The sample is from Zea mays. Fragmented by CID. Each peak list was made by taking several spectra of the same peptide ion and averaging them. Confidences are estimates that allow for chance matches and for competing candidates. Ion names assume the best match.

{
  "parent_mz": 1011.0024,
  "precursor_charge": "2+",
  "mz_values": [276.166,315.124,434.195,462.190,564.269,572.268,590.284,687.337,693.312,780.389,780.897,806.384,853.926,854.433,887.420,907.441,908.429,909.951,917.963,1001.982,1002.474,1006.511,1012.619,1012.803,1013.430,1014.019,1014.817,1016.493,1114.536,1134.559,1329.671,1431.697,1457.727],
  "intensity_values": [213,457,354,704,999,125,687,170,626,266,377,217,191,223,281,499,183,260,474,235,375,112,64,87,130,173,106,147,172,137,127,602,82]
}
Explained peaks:
564.269	y4
693.312	y5
806.384	y6
907.441	y7
1006.511	y8
1134.559	y9
1431.697	y12
780.389	y13 2+
853.926	y14 2+
917.963	y15 2+
315.124	b3
462.190	b4
590.284	b5
687.337	b6
887.420	b8
1114.536	b10
1457.727	b13
572.268	b5-H2O
434.195	a4
1001.982	precursor-H2O 2+
1002.474	precursor-NH3 2+
276.166	int FK
780.897	y13 2+ isotope
854.433	y14 2+ isotope
Interpretation: ADQFKPAEQVTLEPYER (confidence 0.99)
Modifications: none
Elemental formula: C90H137N23O30
Cleavages seen: 11 of 16